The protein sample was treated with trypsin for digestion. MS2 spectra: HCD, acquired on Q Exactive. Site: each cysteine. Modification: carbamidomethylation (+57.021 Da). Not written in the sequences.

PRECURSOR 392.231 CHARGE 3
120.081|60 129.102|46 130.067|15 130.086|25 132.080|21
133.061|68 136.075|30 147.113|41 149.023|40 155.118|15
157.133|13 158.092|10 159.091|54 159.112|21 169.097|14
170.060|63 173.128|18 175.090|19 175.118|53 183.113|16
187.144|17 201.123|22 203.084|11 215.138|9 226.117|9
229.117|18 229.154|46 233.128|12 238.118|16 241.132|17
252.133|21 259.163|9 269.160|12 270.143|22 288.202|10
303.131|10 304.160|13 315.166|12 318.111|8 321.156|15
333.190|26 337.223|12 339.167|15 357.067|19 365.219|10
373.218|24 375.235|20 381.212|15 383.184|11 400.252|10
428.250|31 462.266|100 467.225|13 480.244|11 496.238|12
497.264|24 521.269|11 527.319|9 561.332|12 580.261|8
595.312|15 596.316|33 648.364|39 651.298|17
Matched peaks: y1-17 at 158.092, y1 at 175.118, b2-17 at 183.113, y2 at 288.202, b3 at 315.166, y7-18(2+) at 365.219, y3 at 375.235, a4 at 400.252, b4 at 428.250, y4 at 462.266, b5 at 527.319, y5 at 561.332, y6 at 648.364
Best hit: KADIVSVSSLR
Posterior probability: 99%
Elemental formula: C50H91N15O17
Share of listed intensity explained: 23%
Order taken from the database: K1-D3